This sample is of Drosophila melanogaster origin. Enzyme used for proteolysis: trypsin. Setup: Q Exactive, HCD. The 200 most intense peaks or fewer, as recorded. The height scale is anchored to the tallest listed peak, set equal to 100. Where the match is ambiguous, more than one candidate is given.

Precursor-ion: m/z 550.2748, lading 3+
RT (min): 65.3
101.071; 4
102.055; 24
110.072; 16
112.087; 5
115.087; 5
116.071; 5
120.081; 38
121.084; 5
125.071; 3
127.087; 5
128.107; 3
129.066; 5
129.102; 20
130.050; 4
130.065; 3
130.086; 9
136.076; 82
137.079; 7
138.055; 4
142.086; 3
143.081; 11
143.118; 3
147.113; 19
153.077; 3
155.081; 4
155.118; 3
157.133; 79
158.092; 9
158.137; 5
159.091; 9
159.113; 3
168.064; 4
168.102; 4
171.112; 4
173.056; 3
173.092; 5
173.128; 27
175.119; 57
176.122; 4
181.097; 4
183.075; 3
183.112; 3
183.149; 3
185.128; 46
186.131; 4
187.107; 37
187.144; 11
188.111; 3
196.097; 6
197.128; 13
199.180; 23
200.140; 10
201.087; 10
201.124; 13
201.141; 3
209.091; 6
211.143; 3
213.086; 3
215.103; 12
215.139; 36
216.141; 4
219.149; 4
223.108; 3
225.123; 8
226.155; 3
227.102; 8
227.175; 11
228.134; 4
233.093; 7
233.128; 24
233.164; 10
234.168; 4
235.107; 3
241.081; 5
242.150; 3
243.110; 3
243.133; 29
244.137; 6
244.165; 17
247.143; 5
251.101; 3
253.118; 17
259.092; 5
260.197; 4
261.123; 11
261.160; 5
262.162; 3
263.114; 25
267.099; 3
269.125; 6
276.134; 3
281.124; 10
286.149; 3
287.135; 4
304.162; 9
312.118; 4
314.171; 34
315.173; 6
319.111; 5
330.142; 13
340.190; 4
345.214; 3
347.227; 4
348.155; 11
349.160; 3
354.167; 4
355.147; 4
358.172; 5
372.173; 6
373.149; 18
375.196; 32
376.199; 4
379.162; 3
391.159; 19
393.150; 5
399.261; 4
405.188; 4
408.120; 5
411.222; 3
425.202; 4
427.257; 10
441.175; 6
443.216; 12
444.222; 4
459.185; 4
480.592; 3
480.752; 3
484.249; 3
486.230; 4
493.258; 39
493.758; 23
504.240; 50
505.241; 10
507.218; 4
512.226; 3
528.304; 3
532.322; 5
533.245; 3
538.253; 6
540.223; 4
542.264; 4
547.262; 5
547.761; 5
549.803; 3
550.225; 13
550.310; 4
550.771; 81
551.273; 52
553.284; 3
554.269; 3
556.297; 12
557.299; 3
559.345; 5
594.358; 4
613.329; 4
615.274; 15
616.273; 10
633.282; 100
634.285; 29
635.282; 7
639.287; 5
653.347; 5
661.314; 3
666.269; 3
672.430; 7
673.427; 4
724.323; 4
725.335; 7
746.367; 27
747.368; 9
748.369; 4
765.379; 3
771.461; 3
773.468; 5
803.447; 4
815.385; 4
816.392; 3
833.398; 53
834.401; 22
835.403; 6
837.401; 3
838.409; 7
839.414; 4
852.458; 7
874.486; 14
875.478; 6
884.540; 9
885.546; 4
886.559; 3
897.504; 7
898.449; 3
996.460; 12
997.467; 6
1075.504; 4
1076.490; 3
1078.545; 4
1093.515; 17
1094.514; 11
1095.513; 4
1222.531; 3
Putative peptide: ALEIEPYSIEEAER (confidence 99%)
Precursor error: +2.1 ppm
Share of listed intensity explained: 54%
Bond coverage: 12 of 13
Taxon: Drosophila melanogaster
Measured neutral mass: 1647.803 Da
Order not fixed by the main ion series: A1-L2
Interpreted peaks:
102.055 imm. E
112.087 imm. R-NH3
136.076 imm. Y
137.079 imm. Y isotope
157.133 a2
158.092 y1-NH3
158.137 a2 isotope
173.092 internal EA-CO
173.128 internal SI-CO
175.119 y1
176.122 y1 isotope
183.075 internal EA-H2O
183.112 internal SI-H2O
185.128 b2
186.131 b2 isotope
201.087 internal EA
201.124 internal SI
209.091 internal EP-H2O
215.139 internal LE-CO
216.141 internal LE-CO isotope
223.108 internal YS-CO
225.123 internal LE-H2O
227.102 internal EP
233.093 internal YS-H2O
233.128 internal PY-CO
241.081 internal EE-H2O
243.133 internal LE
244.137 internal LE isotope
251.101 internal YS
259.092 internal EE
261.123 internal PY
286.149 y2-H2O
287.135 y2-NH3
304.162 y2
314.171 b3
315.173 b3 isotope
330.142 internal PYS-H2O
348.155 internal PYS
349.160 internal PYS isotope
354.167 internal EIE-H2O
358.172 y3-NH3
372.173 internal EIE
375.196 y3
376.199 y3 isotope
399.261 a4
427.257 b4
443.216 internal IEEA
444.222 internal IEEA isotope
486.230 y4-H2O
504.240 y4
505.241 y4 isotope
528.304 a5
538.253 y9-H2O++
547.262 y9++
547.761 y9++ isotope
556.297 b5
557.299 b5 isotope
615.274 y5-H2O
616.273 y5-H2O isotope
633.282 y5
634.285 y5 isotope
653.347 b6
746.367 y6
747.368 y6 isotope
748.369 y6 2nd isotope
815.385 y7-H2O
816.392 y7-H2O isotope
833.398 y7
834.401 y7 isotope
835.403 y7 2nd isotope
996.460 y8
997.467 y8 isotope
1075.504 y9-H2O
1076.490 y9-NH3
1093.515 y9
1094.514 y9 isotope
1095.513 y9 2nd isotope